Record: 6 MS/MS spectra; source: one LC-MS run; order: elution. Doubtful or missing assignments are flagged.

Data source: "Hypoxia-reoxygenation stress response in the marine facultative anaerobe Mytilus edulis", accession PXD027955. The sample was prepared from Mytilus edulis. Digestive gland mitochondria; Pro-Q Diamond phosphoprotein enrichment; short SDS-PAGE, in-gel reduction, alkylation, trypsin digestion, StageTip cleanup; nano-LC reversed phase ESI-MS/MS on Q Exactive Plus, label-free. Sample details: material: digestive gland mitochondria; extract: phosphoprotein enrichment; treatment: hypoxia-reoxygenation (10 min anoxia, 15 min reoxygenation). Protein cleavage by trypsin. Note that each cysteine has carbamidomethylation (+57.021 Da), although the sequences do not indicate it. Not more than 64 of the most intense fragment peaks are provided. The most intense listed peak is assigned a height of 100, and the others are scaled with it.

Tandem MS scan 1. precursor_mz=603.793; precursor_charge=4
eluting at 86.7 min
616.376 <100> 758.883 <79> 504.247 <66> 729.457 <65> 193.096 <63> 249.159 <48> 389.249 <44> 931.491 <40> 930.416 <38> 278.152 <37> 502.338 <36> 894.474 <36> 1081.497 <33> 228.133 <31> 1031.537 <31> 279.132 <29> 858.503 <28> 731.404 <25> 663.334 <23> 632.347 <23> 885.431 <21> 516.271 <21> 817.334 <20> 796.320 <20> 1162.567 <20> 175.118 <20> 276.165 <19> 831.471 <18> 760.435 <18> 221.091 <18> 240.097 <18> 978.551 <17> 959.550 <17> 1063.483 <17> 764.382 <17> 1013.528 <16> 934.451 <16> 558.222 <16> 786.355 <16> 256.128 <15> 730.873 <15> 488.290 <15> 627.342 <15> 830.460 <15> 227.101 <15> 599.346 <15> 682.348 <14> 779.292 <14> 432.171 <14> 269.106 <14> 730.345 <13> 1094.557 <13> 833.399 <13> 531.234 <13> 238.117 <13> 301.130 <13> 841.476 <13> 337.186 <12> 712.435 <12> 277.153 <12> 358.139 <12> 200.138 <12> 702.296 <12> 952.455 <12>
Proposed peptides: not identified

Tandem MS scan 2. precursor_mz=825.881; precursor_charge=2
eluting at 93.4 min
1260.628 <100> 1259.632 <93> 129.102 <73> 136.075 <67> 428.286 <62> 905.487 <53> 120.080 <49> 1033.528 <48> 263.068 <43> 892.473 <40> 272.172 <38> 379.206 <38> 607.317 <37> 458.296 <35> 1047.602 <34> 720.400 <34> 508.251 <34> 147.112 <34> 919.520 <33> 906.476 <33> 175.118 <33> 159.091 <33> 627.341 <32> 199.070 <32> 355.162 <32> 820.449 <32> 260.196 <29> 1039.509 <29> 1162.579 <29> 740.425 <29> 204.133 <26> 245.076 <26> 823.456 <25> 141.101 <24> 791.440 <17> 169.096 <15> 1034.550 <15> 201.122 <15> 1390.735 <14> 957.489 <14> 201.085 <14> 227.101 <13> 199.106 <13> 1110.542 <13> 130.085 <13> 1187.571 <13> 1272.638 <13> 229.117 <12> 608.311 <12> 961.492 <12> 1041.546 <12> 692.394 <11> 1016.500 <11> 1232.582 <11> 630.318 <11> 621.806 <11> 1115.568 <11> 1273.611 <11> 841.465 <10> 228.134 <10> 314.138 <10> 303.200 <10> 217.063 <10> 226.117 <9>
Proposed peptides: not identified

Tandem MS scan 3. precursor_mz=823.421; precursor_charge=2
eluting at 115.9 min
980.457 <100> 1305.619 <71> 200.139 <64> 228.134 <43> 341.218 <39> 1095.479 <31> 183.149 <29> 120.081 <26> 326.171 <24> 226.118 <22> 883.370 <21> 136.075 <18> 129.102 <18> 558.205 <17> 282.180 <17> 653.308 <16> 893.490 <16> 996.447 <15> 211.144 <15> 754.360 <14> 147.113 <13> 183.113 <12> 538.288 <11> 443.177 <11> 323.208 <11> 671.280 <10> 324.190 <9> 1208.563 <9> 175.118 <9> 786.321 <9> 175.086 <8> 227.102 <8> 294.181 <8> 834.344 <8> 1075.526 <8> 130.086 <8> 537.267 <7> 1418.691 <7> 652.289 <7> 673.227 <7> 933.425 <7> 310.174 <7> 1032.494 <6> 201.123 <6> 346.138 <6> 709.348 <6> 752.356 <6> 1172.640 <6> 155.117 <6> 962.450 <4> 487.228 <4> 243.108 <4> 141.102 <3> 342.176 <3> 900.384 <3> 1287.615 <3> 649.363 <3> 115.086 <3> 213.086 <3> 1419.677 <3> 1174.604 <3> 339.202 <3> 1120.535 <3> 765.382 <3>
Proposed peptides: no confident match

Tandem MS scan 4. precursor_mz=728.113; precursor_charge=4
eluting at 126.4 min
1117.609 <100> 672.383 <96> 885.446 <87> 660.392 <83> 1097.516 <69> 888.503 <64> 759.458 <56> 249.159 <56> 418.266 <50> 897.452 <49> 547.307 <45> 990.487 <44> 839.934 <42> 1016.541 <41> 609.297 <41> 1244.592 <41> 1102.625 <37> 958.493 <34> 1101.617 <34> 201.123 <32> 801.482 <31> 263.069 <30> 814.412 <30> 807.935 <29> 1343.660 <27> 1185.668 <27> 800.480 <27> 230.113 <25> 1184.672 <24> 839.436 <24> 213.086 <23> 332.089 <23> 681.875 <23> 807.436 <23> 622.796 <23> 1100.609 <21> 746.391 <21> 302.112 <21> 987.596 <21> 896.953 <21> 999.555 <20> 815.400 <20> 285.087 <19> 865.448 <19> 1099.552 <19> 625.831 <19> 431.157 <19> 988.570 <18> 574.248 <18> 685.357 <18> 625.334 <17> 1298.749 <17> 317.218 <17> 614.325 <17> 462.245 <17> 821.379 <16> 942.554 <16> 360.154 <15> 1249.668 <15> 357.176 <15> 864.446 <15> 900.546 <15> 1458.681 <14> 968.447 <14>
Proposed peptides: no peptide assigned

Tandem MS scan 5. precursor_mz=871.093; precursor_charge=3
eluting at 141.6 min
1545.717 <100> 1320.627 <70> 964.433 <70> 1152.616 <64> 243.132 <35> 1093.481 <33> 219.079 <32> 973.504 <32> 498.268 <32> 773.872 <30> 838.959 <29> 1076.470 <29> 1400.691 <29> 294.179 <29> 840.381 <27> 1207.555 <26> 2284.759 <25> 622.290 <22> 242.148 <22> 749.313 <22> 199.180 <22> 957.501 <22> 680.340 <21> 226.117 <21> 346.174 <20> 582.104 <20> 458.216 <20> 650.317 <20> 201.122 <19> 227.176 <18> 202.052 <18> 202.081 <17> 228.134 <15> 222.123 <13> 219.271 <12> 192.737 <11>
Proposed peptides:
1. QSFYLSNILPQNLENNGGFWNR (about even, 60%)
2. none of these (about even, 40%)
Annotated peaks:
  964.43 y8
  1093.48 y9
  1320.63 y11
  1545.72 y13
  840.38 b7
  458.22 y3-NH3
  1076.47 y9-NH3
  622.29 b5-NH3

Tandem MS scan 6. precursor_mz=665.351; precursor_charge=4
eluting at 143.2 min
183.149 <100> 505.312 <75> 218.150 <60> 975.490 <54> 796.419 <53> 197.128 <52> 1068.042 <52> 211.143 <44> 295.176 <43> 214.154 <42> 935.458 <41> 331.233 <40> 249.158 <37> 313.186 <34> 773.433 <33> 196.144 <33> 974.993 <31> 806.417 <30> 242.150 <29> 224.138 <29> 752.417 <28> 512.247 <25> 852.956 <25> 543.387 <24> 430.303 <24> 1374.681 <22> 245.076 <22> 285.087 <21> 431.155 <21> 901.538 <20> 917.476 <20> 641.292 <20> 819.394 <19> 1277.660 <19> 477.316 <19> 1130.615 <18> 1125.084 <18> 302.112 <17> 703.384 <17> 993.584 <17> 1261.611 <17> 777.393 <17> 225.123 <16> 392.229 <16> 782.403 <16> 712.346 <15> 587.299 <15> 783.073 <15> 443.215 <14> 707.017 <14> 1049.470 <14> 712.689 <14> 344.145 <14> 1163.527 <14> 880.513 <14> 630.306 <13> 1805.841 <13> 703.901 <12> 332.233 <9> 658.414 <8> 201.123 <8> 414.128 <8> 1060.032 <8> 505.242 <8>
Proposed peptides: not identified
Part of the spectrum fits: QLAPIWDELGEKFNDKDDIVIAK (4+, m/z 665.10): y2 218.15, b2 242.15, b3 313.19, y3 331.23, y4 430.30, y5 543.39, y6 658.41, y8 901.54